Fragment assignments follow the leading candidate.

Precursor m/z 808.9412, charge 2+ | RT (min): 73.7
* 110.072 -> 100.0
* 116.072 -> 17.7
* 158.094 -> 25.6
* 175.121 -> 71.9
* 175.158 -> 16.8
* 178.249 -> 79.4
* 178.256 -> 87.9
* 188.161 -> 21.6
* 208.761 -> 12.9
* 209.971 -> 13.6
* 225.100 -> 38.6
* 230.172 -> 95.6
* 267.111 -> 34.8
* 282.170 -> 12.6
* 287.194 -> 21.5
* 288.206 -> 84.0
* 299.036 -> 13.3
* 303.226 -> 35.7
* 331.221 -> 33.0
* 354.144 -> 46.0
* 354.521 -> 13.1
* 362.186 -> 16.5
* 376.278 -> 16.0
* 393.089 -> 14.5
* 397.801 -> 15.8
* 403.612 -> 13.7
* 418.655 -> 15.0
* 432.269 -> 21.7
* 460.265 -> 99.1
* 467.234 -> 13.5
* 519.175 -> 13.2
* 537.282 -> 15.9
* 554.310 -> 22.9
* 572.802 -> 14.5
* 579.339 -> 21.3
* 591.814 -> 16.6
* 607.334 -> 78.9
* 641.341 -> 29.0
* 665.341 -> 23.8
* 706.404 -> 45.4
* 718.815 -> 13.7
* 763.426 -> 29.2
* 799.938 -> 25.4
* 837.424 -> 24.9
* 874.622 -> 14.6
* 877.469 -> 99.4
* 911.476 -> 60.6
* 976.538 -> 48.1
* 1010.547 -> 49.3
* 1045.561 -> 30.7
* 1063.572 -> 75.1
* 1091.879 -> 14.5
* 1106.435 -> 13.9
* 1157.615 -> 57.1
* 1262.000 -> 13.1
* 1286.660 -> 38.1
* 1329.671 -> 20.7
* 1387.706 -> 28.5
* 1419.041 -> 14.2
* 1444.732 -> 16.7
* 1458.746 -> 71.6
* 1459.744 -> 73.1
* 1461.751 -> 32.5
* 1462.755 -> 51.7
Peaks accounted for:
175.121 → y1+ +R
288.206 → y2+ +L
554.310 → y4+ +HE
641.341 → y5+ +S
911.476 → y8+ +GNV
1010.547 → y9+ +V
1157.615 → y10+ +F
1286.660 → y11+ +E
331.221 → b1+ +(+229.16)-T
460.265 → b2+ +E
607.334 → b3+ +F
706.404 → b4+ +V
763.426 → b5+ +G
877.469 → b6+ +N
976.538 → b7+ +V
1063.572 → b8+ +S
1329.671 → b10+ +HE
665.341 → b10++
158.094 → y1-NH3+
537.282 → y4-NH3+
837.424 → y7-NH3+
1045.561 → b8-H2O+
591.814 → b9-H2O++
303.226 → a1+
432.269 → a2+
579.339 → a3+
799.938 → prec-H2O++
225.100 → int. SH
267.111 → int. HE
354.144 → int. SHE
110.072 → H immonium
230.172 → whole tag
Candidate peptides:
#1 (+229.16)-TEFVGNVSHELR (near certain)
Species: Desulfitobacterium hafniense
Neutral mass: 1615.868 Da

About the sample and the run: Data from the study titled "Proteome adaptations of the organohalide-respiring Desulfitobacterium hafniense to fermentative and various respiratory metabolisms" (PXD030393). The analysed material came from Desulfitobacterium hafniense DCB-2. Conditions of this sample: strain: DCB-2; material: cells; extract: OFF-Gel peptide fraction; fraction: 05. Digestion of the proteins employed trypsin. Peptides were fragmented with HCD and the spectra were recorded on Orbitrap Fusion Lumos.